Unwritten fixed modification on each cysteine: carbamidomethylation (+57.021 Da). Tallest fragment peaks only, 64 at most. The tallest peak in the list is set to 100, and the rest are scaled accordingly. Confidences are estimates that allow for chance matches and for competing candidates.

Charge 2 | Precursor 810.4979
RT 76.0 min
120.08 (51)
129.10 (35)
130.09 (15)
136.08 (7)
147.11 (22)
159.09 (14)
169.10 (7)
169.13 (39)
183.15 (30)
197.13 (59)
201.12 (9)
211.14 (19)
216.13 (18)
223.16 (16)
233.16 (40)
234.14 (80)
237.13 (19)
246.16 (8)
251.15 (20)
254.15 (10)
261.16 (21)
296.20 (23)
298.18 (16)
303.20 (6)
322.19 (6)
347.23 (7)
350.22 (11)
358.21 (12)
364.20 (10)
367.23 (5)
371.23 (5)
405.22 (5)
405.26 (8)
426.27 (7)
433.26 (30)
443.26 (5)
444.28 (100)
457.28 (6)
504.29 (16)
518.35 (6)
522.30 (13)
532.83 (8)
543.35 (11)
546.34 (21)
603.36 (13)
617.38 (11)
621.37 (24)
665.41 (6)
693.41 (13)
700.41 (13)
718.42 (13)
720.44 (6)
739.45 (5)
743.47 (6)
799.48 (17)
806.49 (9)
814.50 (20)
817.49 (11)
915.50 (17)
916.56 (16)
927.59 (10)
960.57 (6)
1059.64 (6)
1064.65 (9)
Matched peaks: y1 +K (147.11); y2 +S (234.14); y3 +I (347.23); y4 +P (444.28); y5 +V (543.35); y7 +TV (743.47); y8 +A (814.50); y9 +I (927.59); y10 +H (1064.65); y10(2+) (532.83); b2 +FL (261.16); b3 +P (358.21); b4 +V (457.28); b6 +VH (693.41); b7 +I (806.49); y1-18 (129.10); y1-17 (130.09); y2-18 (216.13); y4-18 (426.27); b9-18 (960.57); b10-18 (1059.64); a2 (233.16); a6 (665.41); internal-PV-28 (169.13); internal-LP-28 (183.15); internal-PV (197.13); internal-TV (201.12); internal-LP (211.14); internal-HI-28 (223.16); internal-VH (237.13); internal-HI (251.15); internal-PVV (296.20); internal-PIS (298.18); internal-HIA (322.19); internal-VHI (350.22); internal-ATVV (371.23); internal-PVVH (433.26); internal-PVVHI (546.34); internal-PVVHIA (617.38); immonium F (120.08)
Best candidate: FLPVVHIATVVPISK (high)
PTMs: none; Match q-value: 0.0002; Source protein: Glycine reductase complex selenoprotein GrdB2 (grdB-2, Q73KU8); Location: 365-379; Taxon: Treponema denticola

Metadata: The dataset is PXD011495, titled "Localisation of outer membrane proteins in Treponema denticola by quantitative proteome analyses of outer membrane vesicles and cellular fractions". Species of origin: Treponema denticola ATCC 35405. Sample conditions: strain: ATCC 35405. Proteins were cut into peptides with trypsin. Acquired on Q Exactive.